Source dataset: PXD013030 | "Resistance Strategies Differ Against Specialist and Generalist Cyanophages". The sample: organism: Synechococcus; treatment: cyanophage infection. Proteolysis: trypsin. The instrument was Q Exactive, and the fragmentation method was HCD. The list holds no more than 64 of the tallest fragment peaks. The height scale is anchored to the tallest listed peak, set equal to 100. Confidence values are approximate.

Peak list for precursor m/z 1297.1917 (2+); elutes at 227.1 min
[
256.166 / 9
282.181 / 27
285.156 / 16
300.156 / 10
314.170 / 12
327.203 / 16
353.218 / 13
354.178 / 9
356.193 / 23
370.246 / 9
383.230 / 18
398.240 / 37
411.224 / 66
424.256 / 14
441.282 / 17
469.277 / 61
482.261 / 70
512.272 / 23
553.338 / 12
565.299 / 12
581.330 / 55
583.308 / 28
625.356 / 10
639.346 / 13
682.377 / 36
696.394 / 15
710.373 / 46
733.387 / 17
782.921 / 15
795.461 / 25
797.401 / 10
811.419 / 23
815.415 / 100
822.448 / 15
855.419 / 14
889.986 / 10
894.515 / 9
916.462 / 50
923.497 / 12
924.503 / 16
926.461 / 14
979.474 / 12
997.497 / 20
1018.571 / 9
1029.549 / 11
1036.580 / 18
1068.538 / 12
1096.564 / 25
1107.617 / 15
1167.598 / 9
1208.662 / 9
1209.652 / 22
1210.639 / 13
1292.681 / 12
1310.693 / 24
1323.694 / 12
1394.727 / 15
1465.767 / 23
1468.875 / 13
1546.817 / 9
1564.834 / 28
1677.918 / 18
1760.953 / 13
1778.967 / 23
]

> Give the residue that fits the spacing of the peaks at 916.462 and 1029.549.
The observed gap, 113.087, agrees with the residue mass of leucine or isoleucine (L/I), 113.084.

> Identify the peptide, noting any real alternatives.
* AALAAAPAGQTLATDAAVLTPALEAVES (0.99)

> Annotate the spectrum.
256.17 = b3; 282.18 = internal-PAL; 300.16 = internal-EAV; 314.17 = internal-ALE; 327.20 = b4; 354.18 = internal-PAGQ; 370.25 = a5; 383.23 = internal-LTPA; 398.24 = b5; 411.22 = internal-PALE; 441.28 = a6; 469.28 = b6; 482.26 = internal-PALEA; 581.33 = internal-PALEAV; 797.40 = y8-H2O; 815.42 = y8; 822.45 = b10; 916.46 = y9; 923.50 = b11; 1018.57 = b12-H2O; 1029.55 = y10; 1036.58 = b12; 1107.62 = b13; 1208.66 = b14; 1323.69 = b15; 1394.73 = b16; 1465.77 = b17; 1546.82 = b18-H2O; 1564.83 = b18; 1677.92 = b19; 1760.95 = b20-H2O; 1778.97 = b20

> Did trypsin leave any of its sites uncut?
None were missed.

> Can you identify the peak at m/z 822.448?
The m/z 822.448 peak is b10, meaning the first 10 residues (AALAAAPAGQ), charge 1+.

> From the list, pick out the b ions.
b3, b4, b5, b6, b10, b11, b12, b13, b14, b15, b16, b17, b18, b19 and b20.

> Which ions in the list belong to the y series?
y8, y9 and y10.